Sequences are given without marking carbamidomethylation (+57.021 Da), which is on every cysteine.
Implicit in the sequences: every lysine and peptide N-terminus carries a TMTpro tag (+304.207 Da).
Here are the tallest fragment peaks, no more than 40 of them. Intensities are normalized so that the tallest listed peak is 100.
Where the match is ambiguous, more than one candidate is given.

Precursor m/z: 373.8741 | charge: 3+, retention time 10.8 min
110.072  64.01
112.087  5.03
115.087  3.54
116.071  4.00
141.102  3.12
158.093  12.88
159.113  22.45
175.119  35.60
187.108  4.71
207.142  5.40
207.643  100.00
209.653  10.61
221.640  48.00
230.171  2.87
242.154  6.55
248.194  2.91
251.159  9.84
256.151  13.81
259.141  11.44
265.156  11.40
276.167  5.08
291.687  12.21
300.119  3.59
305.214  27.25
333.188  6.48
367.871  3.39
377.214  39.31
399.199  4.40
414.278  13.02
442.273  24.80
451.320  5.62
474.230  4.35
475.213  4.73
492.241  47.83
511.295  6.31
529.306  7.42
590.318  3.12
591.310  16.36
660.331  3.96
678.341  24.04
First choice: HSVDTTR, firm
Modifications: only the fixed ones; Calculated monoisotopic mass: 1118.6005 Da; Mass error: -0.0 ppm; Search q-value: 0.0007
Matched peaks: 175.119 (y1 +R); 276.167 (y2 +T); 377.214 (y3 +T); 492.241 (y4 +D); 591.310 (y5 +V); 678.341 (y6 +S); 442.273 (b1 +H); 221.640 (b1(2+)); 529.306 (b2 +S); 265.156 (b2(2+)); 158.093 (y1-17); 259.141 (y2-17); 474.230 (y4-18); 475.213 (y4-17); 660.331 (y6-18); 511.295 (b2-18); 256.151 (b2-18(2+)); 414.278 (a1); 367.871 (p-18(3+)); 159.113 (internal SV-28); 187.108 (internal SV); 110.072 (H immonium); 112.087 (R-17 immonium); 305.214 (intact tag)

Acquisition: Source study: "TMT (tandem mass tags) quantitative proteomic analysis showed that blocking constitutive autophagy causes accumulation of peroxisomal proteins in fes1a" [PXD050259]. The sample was prepared from Arabidopsis thaliana. Conditions of this sample: material: seedlings; medium: MS solid medium. Digestion: trypsin. Tandem mass spectra were obtained on Q Exactive HF by means of HCD fragmentation.